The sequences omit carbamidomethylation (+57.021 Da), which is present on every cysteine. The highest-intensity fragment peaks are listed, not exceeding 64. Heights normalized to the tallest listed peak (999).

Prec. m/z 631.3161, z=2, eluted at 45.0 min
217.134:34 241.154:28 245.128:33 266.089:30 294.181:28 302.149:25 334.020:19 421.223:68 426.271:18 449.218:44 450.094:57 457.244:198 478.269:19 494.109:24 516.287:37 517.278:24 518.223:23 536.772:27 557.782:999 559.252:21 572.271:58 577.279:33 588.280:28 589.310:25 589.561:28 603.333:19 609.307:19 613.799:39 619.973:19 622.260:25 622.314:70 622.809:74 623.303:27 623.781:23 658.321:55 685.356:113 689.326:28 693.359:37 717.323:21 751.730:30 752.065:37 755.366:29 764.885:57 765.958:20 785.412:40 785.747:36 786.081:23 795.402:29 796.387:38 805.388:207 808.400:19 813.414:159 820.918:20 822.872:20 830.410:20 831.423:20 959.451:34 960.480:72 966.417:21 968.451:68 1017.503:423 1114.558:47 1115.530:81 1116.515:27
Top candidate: FPGFQLDYFK (high, 99%)
Mods: none | Formula: C64H84N12O15 | Calculated monoisotopic mass: 1260.6179 Da | Explained intensity: 71% | Order taken from the database: F9-K10
Fragment ions:
217.134 34 a2
241.154 28 unknown
245.128 33 b2
266.089 30 unknown
294.181 28 y2
302.149 25 b3
334.020 19 unknown
421.223 68 a4
426.271 18 unknown
449.218 44 b4
450.094 57 unknown
457.244 198 y3
478.269 19 unknown
494.109 24 unknown
516.287 37 unknown
517.278 24 unknown
518.223 23 unknown
536.772 27 unknown
557.782 999 y9 2+
559.252 21 unknown
572.271 58 y4
577.279 33 b5
588.280 28 unknown
589.310 25 unknown
589.561 28 unknown
603.333 19 unknown
609.307 19 unknown
613.799 39 unknown
619.973 19 unknown
622.260 25 unknown
622.314 70 p-H2O 2+
622.809 74 p-NH3 2+
623.303 27 unknown
623.781 23 unknown
658.321 55 internal-PGFQLD
685.356 113 y5
689.326 28 unknown
693.359 37 unknown
717.323 21 unknown
751.730 30 unknown
752.065 37 unknown
755.366 29 unknown
764.885 57 unknown
765.958 20 unknown
785.412 40 unknown
785.747 36 unknown
786.081 23 unknown
795.402 29 y6-H2O
796.387 38 y6-NH3
805.388 207 b7
808.400 19 unknown
813.414 159 y6
820.918 20 unknown
822.872 20 unknown
830.410 20 unknown
831.423 20 unknown
959.451 34 unknown
960.480 72 y7
966.417 21 unknown
968.451 68 b8
1017.503 423 y8
1114.558 47 y9
1115.530 81 unknown
1116.515 27 unknown

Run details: Sample origin: Staphylococcus aureus. Recorded for this sample: strain: USA300 JE2; material: cells; medium: tryptic soy agar with 100 mM MgCl2; time: 24 h growth; extract: streptavidin enrichment of probe-labelled proteins. Digestion protease: trypsin. Fragmentation: CID; instrument: LTQ Orbitrap.